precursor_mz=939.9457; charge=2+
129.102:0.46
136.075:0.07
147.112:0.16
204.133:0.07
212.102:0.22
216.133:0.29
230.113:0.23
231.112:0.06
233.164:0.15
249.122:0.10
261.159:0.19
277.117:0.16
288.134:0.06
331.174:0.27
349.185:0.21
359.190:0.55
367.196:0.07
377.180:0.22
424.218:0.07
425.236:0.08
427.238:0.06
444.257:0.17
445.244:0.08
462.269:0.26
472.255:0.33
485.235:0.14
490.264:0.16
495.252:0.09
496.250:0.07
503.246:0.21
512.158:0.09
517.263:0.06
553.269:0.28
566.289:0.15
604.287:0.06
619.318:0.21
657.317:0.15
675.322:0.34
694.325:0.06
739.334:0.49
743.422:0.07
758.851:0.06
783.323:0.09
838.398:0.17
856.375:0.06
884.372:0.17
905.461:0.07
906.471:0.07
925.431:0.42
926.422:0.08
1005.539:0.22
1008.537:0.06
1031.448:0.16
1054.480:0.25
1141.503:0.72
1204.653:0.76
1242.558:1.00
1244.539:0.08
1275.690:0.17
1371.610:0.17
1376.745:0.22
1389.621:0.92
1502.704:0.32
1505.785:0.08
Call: AGTFLFTSESVGEGHPDK (99%)
Modifications: none; Formula: C83H123N21O29; Calculated monoisotopic mass: 1877.8796 Da; Precursor mass error: -1.4 ppm; Bonds covered: 13 of 17; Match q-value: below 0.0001; Organism: Saccharomyces cerevisiae; Stretches of unproven order: A1-T3, G12-E13, P16-D17
Assignments: 147.112 y1, 359.190 y3, 496.250 y4, 553.269 y5, 739.334 y7, 838.398 y8, 925.431 y9, 1054.480 y10, 1141.503 y11, 1242.558 y12, 1389.621 y13, 1502.704 y14, 230.113 b3, 377.180 b4, 490.264 b5, 129.102 y1-H2O, 1371.610 y13-H2O, 212.102 b3-H2O, 472.255 b5-H2O, 619.318 b6-H2O, 349.185 a4, 462.269 a5, 231.112 internal TF-H2O, 233.164 internal FL-CO, 249.122 internal TF, 261.159 internal FL

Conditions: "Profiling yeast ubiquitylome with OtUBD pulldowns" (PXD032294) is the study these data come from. The sample derives from Saccharomyces cerevisiae. Sample conditions: material: whole cell lysate, affinity pulldown eluate; medium: YPD; time: mid-exponential phase. Protease: trypsin. Which instrument? Q Exactive.